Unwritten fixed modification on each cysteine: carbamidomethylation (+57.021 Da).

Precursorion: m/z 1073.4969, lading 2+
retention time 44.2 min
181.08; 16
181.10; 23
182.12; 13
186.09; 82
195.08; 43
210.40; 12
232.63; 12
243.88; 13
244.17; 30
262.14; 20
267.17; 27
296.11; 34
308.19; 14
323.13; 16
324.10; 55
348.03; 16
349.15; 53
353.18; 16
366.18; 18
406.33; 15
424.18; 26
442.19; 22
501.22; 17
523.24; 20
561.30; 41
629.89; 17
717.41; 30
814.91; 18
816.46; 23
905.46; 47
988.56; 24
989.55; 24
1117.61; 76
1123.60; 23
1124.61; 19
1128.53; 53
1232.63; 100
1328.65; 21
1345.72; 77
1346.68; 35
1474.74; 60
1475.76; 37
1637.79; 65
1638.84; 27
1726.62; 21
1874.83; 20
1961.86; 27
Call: GQYCYELDETAVRPGYPK
Confidence in the match: 99%
Other candidates: nothing close
Precursor mass error: -2.1 ppm
Explained intensity: 50%
Bond coverage: 12 of 17
Assignments:
- y2, 244.17
- y5, 561.30
- y6, 717.41
- y7, 816.46
- y9, 988.56
- y10, 1117.61
- y11, 1232.63
- y12, 1345.72
- y13, 1474.74
- y14, 1637.79
- b2, 186.09
- b3, 349.15
- internal YC-28, 296.11
- internal YC, 324.10

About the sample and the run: The proteins had been digested by trypsin. Instrument: Q Exactive, HCD.